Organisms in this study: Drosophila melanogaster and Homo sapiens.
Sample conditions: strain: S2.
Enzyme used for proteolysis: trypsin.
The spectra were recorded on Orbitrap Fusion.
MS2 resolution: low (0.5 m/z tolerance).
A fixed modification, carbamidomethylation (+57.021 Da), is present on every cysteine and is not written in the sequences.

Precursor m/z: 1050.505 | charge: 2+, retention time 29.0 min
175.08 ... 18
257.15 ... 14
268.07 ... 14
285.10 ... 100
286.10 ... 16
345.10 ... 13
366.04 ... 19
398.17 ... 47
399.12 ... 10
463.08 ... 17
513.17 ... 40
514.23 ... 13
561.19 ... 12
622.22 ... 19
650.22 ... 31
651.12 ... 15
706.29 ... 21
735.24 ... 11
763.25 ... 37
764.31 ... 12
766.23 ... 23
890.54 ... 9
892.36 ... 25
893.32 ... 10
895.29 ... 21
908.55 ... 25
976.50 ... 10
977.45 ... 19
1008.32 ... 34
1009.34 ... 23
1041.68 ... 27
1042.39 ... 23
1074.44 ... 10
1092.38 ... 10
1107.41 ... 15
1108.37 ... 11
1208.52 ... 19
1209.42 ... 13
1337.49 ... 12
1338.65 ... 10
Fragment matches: 175.08 y1 +R; 463.08 y4 +AGC; 766.23 y7 +TAM; 895.29 y8 +E; 1008.32 y9 +I; 1107.41 y10 +V; 1208.52 y11 +T; 1337.49 y12 +E; 908.55 y16²⁺; 285.10 b2 +FH; 398.17 b3 +I; 513.17 b4 +D; 650.22 b5 +H; 763.25 b6 +L; 892.36 b7 +E; 1092.38 b9 +TV; 268.07 b2-NH3; 1074.44 b9-H2O; 257.15 a2; 622.22 a5; 735.24 a6; 1041.68 precursor-H2O²⁺; 1042.39 precursor-NH3²⁺; 399.12 b3 iso1; 514.23 b4 iso1; 651.12 b5 iso1; 764.31 b6 iso1; 893.32 b7 iso1; 1009.34 y9 iso1; 1108.37 y10 iso1; 1209.42 y11 iso1; 1338.65 y12 iso1
Sequences that fit:
- FHIDHLETVIETAMAGCR	0.99
Formula: C90H142N26O28S2; Monoisotopic mass: 2098.9928 Da; Share of listed intensity explained: 86%; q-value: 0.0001; From protein: FI07225p (Ski6, Q9VK19); Location: 202-219; Taxon: Drosophila melanogaster